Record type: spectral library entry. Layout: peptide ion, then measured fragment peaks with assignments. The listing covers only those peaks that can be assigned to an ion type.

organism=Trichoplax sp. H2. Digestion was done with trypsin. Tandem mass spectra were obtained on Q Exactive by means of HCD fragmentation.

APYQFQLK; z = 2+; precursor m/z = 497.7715
(70.066 : 100) [imm(P)]
(84.045 : 12) [imm(Q-NH3)]
(84.081 : 26) [imm(K-NH3)]
(86.097 : 87) [imm(L/I)]
(101.071 : 8) [imm(Q)]
(120.081 : 47) [imm(F)]
(129.102 : 34) [y1-H2O]
(130.086 : 16) [y1-NH3]
(136.076 : 73) [imm(Y)]
(141.102 : 37) [a2]
(147.113 : 25) [y1]
(169.097 : 18) [b2]
(233.128 : 26) [internal PY-CO]
(260.197 : 11) [y2]
(261.123 : 9) [internal PY]
(276.134 : 3) [internal QF]
(292.128 : 4) [internal YQ]
(389.180 : 5) [internal PYQ]
(460.221 : 3) [b4]
(462.251 : 35) [y7++]
(535.322 : 17) [y4]
(646.352 : 4) [y5-NH3]
(663.378 : 15) [y5]
(826.442 : 17) [y6]
Probability correct: 0.99

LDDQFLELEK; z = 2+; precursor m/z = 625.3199
(101.071 : 12) [imm(Q)]
(102.055 : 13) [imm(E)]
(120.081 : 100) [imm(F)]
(129.102 : 45) [y1-H2O]
(130.086 : 33) [y1-NH3]
(147.113 : 37) [y1]
(201.123 : 64) [a2]
(215.138 : 9) [internal LE-CO]
(216.097 : 9) [internal DQ-CO]
(229.118 : 46) [b2]
(243.134 : 9) [internal LE]
(244.091 : 14) [internal DQ]
(258.145 : 14) [y2-H2O]
(276.155 : 7) [y2]
(344.148 : 7) [b3]
(389.238 : 29) [y3]
(518.277 : 13) [y4]
(631.363 : 25) [y5]
(778.442 : 51) [y6]
(889.472 : 12) [y7-NH3]
(1021.516 : 31) [y8]
(1136.539 : 13) [y9]
Probability correct: 0.99